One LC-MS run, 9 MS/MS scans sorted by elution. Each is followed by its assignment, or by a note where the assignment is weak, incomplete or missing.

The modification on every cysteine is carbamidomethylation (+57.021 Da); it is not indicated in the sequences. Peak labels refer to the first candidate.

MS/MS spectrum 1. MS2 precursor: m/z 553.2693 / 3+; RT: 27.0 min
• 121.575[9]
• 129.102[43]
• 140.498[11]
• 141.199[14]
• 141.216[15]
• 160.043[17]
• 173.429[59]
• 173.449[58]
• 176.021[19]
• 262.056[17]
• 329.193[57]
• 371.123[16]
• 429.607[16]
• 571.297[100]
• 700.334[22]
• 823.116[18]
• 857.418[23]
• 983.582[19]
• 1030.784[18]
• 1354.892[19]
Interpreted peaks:
  329.193 y(3)+
  571.297 y(6)+
  700.334 y(7)+
  857.418 b(9)+
Candidate: KGVQAGNSDTEGGQPGR - 90%
Modified residues: none | Calculated mass: 1656.7816 Da | Precursor error: +2.7 ppm | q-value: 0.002

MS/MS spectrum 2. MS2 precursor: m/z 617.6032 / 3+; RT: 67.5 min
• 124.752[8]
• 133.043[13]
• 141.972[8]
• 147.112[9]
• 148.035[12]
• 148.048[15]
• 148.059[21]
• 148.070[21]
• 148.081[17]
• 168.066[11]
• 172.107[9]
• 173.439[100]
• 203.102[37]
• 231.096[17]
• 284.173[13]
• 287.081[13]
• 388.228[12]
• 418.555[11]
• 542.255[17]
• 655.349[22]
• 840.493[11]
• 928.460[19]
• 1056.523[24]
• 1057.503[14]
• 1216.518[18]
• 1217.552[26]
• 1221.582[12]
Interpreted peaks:
  147.112 y(1)+
  284.173 y(2)+
  542.255 y(4)+
  655.349 y(5)+
  928.460 y(7)+
  1056.523 y(9)+
  231.096 b(2)+
  203.102 a(2)+
  133.043 imm. C(cam)
Candidate: TEGSCVCGACLLEEHK selected as M+1 - 90%
Modified residues: only the fixed ones | Calculated mass: 1848.7805 Da | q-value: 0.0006

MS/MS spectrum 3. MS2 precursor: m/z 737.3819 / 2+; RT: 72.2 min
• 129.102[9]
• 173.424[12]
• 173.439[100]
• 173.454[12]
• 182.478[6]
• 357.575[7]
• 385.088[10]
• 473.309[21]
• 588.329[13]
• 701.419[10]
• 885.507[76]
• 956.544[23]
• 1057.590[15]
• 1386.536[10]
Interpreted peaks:
  473.309 y(4)+
  588.329 y(5)+
  701.419 y(6)+
  885.507 y(8)+
  956.544 y(9)+
  1057.590 y(10)+
  129.102 y(1)-H2O+
Candidate: SSNQTAPSLN[Deamidated]NIVK - 85%
Modified residues: deamidation on N10 | Calculated mass: 1472.7471 Da | Precursor error: +1.5 ppm | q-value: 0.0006

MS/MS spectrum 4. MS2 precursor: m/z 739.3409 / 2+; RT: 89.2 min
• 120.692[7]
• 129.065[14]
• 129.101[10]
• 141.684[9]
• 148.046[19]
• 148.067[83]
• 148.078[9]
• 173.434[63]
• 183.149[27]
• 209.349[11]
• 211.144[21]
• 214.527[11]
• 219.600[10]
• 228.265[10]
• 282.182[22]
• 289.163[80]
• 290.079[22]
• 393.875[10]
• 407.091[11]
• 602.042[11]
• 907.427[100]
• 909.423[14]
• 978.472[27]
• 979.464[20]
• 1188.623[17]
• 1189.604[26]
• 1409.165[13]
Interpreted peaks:
  289.163 y(2)+
  907.427 y(8)+
  978.472 y(9)+
  1188.623 y(11)+
  290.079 b(2)+
  282.182 PLA internal
Candidate: ECPLAPSFTAN[Deamidated]NR - 75%

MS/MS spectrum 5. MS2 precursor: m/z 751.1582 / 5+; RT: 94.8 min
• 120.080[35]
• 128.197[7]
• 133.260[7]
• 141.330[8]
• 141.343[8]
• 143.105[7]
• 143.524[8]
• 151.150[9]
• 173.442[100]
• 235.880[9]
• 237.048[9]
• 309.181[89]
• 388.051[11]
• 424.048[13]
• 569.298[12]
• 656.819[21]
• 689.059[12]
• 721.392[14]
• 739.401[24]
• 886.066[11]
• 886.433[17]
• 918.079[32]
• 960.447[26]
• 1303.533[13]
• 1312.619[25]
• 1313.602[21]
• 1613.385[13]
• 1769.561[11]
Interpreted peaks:
  569.298 y(4)+
  1312.619 y(12)+
  656.819 y(12)++
  960.447 y(18)++
  918.079 y(25)+++
  739.401 b(8)+
  721.392 b(8)-H2O+
  120.080 imm. F
Candidate: VPLTSGPSFLPSSTCYHSASPQHPCSAASGLWAHR selected as M+1 - 60%

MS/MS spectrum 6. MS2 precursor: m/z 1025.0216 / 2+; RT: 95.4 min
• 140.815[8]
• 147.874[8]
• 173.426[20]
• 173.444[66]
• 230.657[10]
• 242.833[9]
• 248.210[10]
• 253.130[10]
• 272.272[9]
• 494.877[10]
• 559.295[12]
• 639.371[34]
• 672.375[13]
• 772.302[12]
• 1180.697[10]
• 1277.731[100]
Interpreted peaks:
  559.295 y(4)+
  672.375 y(5)+
  1180.697 y(10)+
  1277.731 y(11)+
  639.371 y(11)++
  772.302 b(9)+
Candidate: SPTN[Deamidated]GGAGEPPGQLLLQQQR - 60%

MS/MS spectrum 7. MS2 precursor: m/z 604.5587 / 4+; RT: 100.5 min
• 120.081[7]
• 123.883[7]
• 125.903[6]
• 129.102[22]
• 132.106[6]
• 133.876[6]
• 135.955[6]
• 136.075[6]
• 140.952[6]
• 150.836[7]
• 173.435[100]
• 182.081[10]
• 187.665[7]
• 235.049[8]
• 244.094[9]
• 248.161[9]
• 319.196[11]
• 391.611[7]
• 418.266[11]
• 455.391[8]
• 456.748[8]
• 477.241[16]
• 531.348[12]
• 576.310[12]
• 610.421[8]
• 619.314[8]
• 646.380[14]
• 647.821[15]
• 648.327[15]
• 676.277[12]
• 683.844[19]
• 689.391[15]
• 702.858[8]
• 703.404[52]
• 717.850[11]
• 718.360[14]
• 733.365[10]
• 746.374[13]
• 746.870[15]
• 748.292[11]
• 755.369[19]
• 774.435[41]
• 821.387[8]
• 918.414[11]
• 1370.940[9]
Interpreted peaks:
  248.161 y(2)+
  319.196 y(3)+
  418.266 y(4)+
  531.348 y(5)+
  646.380 y(6)+
  703.404 y(7)+
  774.435 y(8)+
  619.314 b(10)++
  647.821 b(11)++
  755.369 b(14)++
  129.102 y(1)-H2O+
  717.850 b(13)-H2O++
  746.374 b(14)-H2O++
  244.094 AGD internal
  120.081 imm. F
  648.327 b(11)++ iso1
  746.870 b(14)-H2O++ iso1
Candidate: KIEEDRFAFTGASGMAGDLVATK selected as M+1 - 90%
Modified residues: none | Calculated mass: 2413.1948 Da | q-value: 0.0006

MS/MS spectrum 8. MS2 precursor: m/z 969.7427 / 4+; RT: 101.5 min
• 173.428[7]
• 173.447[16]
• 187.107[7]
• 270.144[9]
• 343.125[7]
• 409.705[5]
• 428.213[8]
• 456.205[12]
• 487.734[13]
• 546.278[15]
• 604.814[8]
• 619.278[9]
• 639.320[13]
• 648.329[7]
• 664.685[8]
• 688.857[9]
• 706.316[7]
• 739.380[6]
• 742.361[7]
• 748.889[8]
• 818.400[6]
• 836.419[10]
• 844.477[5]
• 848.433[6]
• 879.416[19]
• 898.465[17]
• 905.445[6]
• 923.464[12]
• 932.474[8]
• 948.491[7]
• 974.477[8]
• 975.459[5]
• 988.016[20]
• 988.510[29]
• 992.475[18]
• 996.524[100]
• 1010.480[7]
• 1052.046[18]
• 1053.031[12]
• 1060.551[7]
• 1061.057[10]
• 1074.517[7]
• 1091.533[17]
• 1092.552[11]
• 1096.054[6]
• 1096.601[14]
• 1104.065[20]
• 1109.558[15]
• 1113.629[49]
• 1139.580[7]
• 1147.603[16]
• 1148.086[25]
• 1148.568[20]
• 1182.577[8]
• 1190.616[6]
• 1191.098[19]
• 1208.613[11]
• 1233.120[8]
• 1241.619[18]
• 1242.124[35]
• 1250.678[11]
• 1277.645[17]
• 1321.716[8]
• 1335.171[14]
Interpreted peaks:
  1109.558 y(9)+
  1208.613 y(10)+
  604.814 y(10)++
  1321.716 y(11)+
  1191.098 y(21)++
  1242.124 b(22)++
  1277.645 b(23)++
  1091.533 b(29)+++
  1092.552 y(9)-NH3+
  546.278 y(9)-H2O++
  1190.616 y(10)-H2O+
  1182.577 y(21)-NH3++
  739.380 b(13)-NH3++
  1233.120 b(22)-H2O++
  428.213 DPKS internal
Candidate: IDNLLRDPKSEVNSDCLLDGLDALVYDLDFPALR selected as M+1 - 25%

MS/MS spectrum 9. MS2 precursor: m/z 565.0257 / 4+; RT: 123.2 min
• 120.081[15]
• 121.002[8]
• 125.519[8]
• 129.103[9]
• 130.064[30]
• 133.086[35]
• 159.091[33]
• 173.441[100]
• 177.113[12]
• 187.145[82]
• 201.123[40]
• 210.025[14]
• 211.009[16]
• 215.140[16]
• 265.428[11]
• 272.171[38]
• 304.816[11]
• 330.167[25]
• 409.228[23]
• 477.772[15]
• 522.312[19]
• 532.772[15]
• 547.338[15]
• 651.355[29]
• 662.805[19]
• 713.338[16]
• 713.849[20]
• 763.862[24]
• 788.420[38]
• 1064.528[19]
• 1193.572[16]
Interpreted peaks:
  272.171 y(2)+
  409.228 y(3)+
  522.312 y(4)+
  651.355 y(5)+
  788.420 y(6)+
  1064.528 y(8)+
  532.772 y(8)++
  1193.572 y(9)+
  662.805 y(10)++
  713.338 y(11)++
  763.862 y(12)++
  215.140 b(2)+
  330.167 b(3)+
  187.145 a(2)+
  120.081 imm. F
  159.091 imm. W
Candidate: TLDITWTTMEFEHELHPR selected as M+1 - 99%
Modified residues: none | Calculated mass: 2255.0681 Da | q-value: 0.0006

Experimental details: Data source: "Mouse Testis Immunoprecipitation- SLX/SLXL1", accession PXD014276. The specimen is from Mus musculus. Immunoprecipitation of SLX/SLXL1 from mouse testis lysate followed by mass spectrometry. Testes from wild type, Slx knockout, Slxl1 knockout and double knockout males were compared to identify interacting proteins. Digest: trypsin. Fragmented by HCD.